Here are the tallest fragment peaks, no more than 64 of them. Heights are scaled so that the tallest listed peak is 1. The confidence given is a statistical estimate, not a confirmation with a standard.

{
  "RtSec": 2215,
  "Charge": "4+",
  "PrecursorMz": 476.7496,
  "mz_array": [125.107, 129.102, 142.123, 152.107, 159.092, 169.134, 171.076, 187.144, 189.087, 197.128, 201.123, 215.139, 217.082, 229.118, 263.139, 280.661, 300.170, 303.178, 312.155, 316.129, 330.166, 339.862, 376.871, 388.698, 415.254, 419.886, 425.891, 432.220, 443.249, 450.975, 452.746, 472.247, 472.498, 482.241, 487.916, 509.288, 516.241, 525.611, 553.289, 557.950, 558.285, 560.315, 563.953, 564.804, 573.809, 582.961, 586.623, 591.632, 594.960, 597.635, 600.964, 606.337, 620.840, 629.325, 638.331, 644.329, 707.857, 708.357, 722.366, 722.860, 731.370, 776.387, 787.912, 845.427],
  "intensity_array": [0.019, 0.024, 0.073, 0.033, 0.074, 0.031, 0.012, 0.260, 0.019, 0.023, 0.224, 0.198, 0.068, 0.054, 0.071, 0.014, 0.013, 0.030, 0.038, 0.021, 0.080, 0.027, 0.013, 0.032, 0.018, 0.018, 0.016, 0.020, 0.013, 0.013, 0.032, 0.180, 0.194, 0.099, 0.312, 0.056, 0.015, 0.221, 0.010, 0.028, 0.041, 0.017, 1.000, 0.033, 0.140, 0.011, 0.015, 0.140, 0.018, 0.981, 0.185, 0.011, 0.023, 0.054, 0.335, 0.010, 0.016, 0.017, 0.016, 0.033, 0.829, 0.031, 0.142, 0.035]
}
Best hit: LTDIWEELKSEKEQR (99%)
Modified residues: none | Formula: C83H134N22O29 | Precursor mass error: +0.3 ppm | Intensity explained: 86% | Precursor neutral mass: 1902.969 Da | Order taken from the database: S10-E11, Q14-R15
Assigned peaks: [(159.092, "imm W"), (187.144, "a2+"), (189.087, "TD-CO internal"), (197.128, "b2-H2O+"), (201.123, "DI-CO internal"), (215.139, "b2+"), (217.082, "TD internal"), (229.118, "DI internal"), (280.661, "y4++"), (300.170, "IW internal"), (303.178, "y2+"), (312.155, "b3-H2O+"), (316.129, "WE internal"), (330.166, "b3+"), (339.862, "y8+++"), (388.698, "y6++"), (415.254, "a4+"), (425.891, "y10+++"), (432.220, "y3+"), (443.249, "b4+"), (452.746, "y7++"), (472.247, "p-H2O++++"), (472.498, "p-NH3++++"), (487.916, "y11+++"), (509.288, "y8++"), (516.241, "TDIW internal"), (525.611, "y12+++"), (560.315, "y4+"), (563.953, "y13+++"), (564.804, "b9++"), (573.809, "y9++"), (597.635, "y14+++"), (629.325, "b5+"), (638.331, "y10++"), (722.366, "y11-H2O++"), (722.860, "y11-NH3++"), (731.370, "y11++"), (776.387, "y6+"), (787.912, "y12++"), (845.427, "y13++")]

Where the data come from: The sample: run type: standard. Tandem mass spectra were obtained by HCD. Material: synthetic peptides.